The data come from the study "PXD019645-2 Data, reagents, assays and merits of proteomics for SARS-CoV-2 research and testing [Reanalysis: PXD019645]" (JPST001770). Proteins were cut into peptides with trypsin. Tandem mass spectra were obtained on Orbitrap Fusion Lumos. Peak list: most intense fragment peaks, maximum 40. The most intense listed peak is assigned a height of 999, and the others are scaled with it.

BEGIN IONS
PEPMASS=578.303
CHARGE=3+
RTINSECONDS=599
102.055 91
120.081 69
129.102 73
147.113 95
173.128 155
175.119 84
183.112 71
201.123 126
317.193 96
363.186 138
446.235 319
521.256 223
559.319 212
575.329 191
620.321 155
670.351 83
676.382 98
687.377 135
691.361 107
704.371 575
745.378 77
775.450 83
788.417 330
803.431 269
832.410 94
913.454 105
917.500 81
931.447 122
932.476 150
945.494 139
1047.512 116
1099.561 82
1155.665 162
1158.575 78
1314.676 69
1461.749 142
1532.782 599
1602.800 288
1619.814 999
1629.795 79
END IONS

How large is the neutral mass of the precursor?
In daltons, 1731.887, from (m/z − 1.00728) × 3.

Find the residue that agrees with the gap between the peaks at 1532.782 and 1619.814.
The interval measures 87.032 and matches serine (S), residue mass 87.032.

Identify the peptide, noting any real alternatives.
LSAFRPWSPAVSASEK (near certain, 99%)

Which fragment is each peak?
147.113	y1
363.186	y3
521.256	y5
620.321	y6
691.361	y7
788.417	y8
1158.575	y11
1314.676	y12
1461.749	y13
1532.782	y14
1619.814	y15
201.123	b2
575.329	b5
945.494	b8
129.102	y1-H2O
1602.800	y15-NH3
183.112	b2-H2O
173.128	a2
917.500	a8
102.055	E immonium
120.081	F immonium

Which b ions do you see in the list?
b2, b5 and b8.

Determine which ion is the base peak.
The peak at m/z 1619.814 is y15: the last 15 residues (SAFRPWSPAVSASEK), charge 1+.

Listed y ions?
y1, y3, y5, y6, y7, y8, y11, y12, y13, y14 and y15.

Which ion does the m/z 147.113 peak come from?
m/z 147.113 is labelled y1, which refers to the last residue (K), charge 1+.